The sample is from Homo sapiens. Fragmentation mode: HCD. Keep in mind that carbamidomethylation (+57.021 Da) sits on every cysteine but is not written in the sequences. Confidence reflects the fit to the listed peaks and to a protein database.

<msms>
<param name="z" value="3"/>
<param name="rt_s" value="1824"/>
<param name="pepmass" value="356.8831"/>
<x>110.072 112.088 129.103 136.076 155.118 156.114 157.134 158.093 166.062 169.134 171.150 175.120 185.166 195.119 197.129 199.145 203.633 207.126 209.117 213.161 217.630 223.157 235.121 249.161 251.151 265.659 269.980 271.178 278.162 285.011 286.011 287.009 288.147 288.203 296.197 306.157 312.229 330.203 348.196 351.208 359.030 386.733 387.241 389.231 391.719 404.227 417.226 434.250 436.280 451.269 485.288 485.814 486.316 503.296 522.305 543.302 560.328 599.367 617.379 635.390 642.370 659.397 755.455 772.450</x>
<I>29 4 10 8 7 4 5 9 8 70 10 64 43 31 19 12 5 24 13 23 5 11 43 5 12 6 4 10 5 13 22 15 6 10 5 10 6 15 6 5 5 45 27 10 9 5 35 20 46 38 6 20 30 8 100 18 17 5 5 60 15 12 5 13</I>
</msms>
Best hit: KAPHLAYLR
Probability: 99%
Calculated mass: 1067.6240 Da
Error: +3.2 ppm
Share of listed intensity explained: 50%
Backbone bonds with an ion: 6 of 8
Organism: Homo sapiens
Observed mass: 1067.627 Da
Order not fixed by the main ion series: K1-P3
Explained peaks: H immonium 110.072; R-NH3 immonium 112.088; Y immonium 136.076; y1-NH3+ 158.093; y1+ 175.120; int. PH-CO 207.126; b4-NH3++ 209.117; b4++ 217.630; int. HL-CO 223.157; int. PH 235.121; int. HL 251.151; b5-NH3++ 265.659; y2-NH3+ 271.178; y2+ 288.203; int. APH 306.157; int. LAY 348.196; precursor-NH3+++ 351.208; y6++ 386.733; b4-NH3+ 417.226; b4+ 434.250; y3+ 451.269; y4+ 522.305; y5+ 635.390; y6+ 772.450